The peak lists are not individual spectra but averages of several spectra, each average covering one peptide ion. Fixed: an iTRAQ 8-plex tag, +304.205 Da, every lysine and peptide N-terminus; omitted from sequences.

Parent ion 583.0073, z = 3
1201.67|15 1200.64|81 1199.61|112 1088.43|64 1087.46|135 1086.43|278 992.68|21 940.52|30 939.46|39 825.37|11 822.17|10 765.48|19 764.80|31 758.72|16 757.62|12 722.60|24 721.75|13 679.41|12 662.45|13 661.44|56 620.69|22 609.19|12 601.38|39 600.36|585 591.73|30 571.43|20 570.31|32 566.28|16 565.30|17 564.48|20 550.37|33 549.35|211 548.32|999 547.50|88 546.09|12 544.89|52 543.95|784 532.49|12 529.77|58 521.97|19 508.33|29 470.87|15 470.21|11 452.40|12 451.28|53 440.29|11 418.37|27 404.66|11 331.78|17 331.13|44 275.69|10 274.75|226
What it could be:
  IFMENFLPK (prob. 0.99)
Mods: only the fixed ones
Theoretical neutral mass: 1746.0000 Da
Bonds covered: 6 of 8
Source protein: Cystathionine gamma-synthase 1, chloroplastic (CGS1, P55217)
Location: 286-294
Taxon: Arabidopsis thaliana
Order taken from the database: F2-E4
Peak assignments:
274.75  y2++
331.13  y3++
418.37  b1
451.28  y1
452.40  y1 iso1
543.95  b6++
548.32  y2
549.35  y2 iso1
600.36  b7++
661.44  y3
662.45  y3 iso1
825.37  b4
939.46  b5
940.52  b5 iso1
1086.43  b6
1087.46  b6 iso1
1199.61  b7
1200.64  b7 iso1

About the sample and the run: Species: Arabidopsis thaliana. Frag. method: CID. Fragment m/z values are accurate only to about 0.5.